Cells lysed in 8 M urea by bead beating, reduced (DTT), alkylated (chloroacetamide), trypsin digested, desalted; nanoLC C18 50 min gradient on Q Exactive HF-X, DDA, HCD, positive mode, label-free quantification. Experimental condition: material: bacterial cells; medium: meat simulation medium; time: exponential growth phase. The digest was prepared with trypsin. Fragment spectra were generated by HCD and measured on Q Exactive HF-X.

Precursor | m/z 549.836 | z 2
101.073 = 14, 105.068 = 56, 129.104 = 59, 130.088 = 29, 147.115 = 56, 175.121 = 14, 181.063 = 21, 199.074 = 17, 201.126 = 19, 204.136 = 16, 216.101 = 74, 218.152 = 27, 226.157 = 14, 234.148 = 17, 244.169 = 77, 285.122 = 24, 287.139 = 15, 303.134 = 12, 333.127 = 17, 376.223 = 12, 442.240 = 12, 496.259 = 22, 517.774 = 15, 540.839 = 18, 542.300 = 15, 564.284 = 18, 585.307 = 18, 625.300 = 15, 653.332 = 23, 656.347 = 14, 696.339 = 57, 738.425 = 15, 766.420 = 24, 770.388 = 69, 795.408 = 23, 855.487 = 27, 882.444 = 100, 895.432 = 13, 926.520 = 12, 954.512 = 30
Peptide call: EVQK[Carbamidomethyl]TIVPK
Match confidence: very low
Other contenders: [Carbamidomethyl]-EVQKTIVPK - very low; E[Carbamidomethyl]VQKTIVPK - very low
The fragments leave the site open.
Peak labels (best match): y1 (147.12) | y2 (244.17) | b4 (542.30) | b7 (855.49) | y1-H2O (129.10) | y1-NH3 (130.09) | b6-H2O (738.43) | a2 (201.13)